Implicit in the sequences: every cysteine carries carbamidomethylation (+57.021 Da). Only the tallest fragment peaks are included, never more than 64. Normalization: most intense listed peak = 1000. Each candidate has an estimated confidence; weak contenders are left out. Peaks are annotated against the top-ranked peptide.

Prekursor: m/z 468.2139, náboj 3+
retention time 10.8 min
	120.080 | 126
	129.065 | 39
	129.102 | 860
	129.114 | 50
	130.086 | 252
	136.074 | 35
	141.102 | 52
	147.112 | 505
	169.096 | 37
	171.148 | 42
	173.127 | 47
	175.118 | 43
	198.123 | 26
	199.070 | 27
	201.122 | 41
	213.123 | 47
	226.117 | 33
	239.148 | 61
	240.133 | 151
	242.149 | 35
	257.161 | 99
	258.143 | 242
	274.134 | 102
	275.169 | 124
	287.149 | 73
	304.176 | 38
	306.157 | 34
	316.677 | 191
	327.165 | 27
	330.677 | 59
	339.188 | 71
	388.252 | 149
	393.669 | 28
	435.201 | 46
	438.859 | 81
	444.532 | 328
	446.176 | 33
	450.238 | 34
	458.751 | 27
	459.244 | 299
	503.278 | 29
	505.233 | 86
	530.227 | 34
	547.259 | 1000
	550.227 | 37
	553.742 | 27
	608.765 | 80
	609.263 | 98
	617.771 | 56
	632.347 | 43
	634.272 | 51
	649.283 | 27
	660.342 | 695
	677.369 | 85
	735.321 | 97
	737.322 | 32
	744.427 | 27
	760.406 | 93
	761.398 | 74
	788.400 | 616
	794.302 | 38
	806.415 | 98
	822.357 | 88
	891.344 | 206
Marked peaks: imm. R (129.11) | a(2) (141.10) | b(2) (169.10) | y(1) (175.12) | y(2) (306.16) | y(3) (435.20) | y(11)^3+ (444.53) | y(7)^2+ (446.18) | y(4) (550.23) | y(9)^2+ (553.74) | y(10)-H2O^2+ (608.77) | y(10)-NH3^2+ (609.26) | y(10)^2+ (617.77) | y(6) (794.30) | y(7) (891.34)
First choice: APQSKPDEDEMR
Confidence: 0.90
Other contenders: nothing close
Formula: C56H91N17O23S | Calculated mass: 1401.6194 Da | Precursor mass error: +0.3 ppm | Protein: Probable actin-related protein 2/3 complex subunit 3 (arx-5, Q9XWV3) | Residues: 122-133 | Taxon: Caenorhabditis elegans | Precursor neutral mass: 1401.620 Da

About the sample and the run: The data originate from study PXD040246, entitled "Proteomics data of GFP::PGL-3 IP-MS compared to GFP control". Organism of origin: Caenorhabditis elegans. Sample details: material: embryos; treatment: heat stress (26 °C); extract: GFP-Trap immunoprecipitation. Peptides were produced with trypsin as the protease. Acquisition: HCD on Orbitrap Exploris 480.